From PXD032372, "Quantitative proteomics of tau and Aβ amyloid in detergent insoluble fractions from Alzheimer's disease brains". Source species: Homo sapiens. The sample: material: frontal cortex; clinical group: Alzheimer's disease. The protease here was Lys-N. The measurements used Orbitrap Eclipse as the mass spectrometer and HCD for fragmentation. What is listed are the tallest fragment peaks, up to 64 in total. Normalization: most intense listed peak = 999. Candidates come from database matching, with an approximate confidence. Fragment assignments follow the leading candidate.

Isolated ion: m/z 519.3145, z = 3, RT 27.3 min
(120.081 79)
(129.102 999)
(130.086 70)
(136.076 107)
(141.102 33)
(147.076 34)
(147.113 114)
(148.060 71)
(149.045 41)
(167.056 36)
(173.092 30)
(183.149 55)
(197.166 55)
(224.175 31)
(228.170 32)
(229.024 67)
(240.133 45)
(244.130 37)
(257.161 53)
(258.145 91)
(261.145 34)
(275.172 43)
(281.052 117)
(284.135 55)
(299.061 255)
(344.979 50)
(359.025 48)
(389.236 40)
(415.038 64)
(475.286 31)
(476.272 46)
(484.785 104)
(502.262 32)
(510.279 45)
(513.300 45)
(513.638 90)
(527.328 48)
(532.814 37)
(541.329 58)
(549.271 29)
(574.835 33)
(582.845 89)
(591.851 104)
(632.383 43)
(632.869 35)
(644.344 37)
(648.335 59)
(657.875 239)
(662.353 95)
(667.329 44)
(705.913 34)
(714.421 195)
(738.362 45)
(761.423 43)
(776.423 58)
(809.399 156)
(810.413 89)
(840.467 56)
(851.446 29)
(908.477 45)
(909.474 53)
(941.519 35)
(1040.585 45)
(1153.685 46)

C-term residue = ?
Lysine, i.e. K.

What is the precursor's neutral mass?
By the relation M = (m/z − 1.00728) × 3, M is 1554.922 Da.

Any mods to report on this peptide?
No, none to report.

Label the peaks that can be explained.
* 147.113 = y1
* 275.172 = y2
* 475.286 = y4
* 657.875 = y11 2+
* 714.421 = y12 2+
* 484.785 = b8 2+
* 541.329 = b9 2+
* 591.851 = b10 2+
* 129.102 = y1-H2O
* 130.086 = y1-NH3
* 257.161 = y2-H2O
* 258.145 = y2-NH3
* 705.913 = y12-NH3 2+
* 224.175 = b2-H2O
* 476.272 = b8-NH3 2+
* 532.814 = b9-NH3 2+
* 582.845 = b10-H2O 2+
* 632.383 = b11-H2O 2+
* 632.869 = b11-NH3 2+
* 513.638 = precursor-NH3 3+

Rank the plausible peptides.
KLTQRQVNITVQK - 0.99

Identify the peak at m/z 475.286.
Assignment for m/z 475.286: y4, i.e. the last 4 residues (TVQK), charge 1+.

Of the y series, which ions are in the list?
y1, y2, y4, y11 and y12.

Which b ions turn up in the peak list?
b8, b9 and b10.

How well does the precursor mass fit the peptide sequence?
Calculation gives m/z 519.3141, hence an error of +0.7 ppm.